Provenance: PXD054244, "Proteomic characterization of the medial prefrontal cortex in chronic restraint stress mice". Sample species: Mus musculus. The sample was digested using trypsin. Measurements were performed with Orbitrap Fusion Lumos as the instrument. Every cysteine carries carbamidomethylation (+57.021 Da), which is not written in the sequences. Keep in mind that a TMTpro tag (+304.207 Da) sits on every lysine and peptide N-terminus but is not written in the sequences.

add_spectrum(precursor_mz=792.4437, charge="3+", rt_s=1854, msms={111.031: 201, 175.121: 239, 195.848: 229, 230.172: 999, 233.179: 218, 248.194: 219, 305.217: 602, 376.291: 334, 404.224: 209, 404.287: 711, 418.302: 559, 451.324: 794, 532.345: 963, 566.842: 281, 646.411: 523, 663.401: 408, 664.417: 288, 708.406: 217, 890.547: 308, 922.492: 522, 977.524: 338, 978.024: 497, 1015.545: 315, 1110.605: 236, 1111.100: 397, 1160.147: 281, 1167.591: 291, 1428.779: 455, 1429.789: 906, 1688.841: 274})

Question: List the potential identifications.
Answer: VQPEQEVEIEARPDK
Est. probability: 99%
Competing matches: -

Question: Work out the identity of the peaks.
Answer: 532.345: b2, 451.324: y1, 404.287: b1, 305.217: whole tag, 922.492: y13²⁺, 978.024: y14-NH3²⁺, 663.401: y3, 977.524: y14-H2O²⁺, 376.291: a1, 1015.545: b6, 890.547: y5, 566.842: y7²⁺

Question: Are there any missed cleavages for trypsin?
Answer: It has none.

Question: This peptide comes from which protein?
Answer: KN motif and ankyrin repeat domain-containing protein 3 (Kank3, Q9Z1P7), residues 228 to 242.

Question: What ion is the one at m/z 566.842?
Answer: The peak at m/z 566.842 is assigned to y7²⁺, which represents the last 7 residues (IEARPDK), charge 2+.

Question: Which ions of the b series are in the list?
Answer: b1, b2 and b6.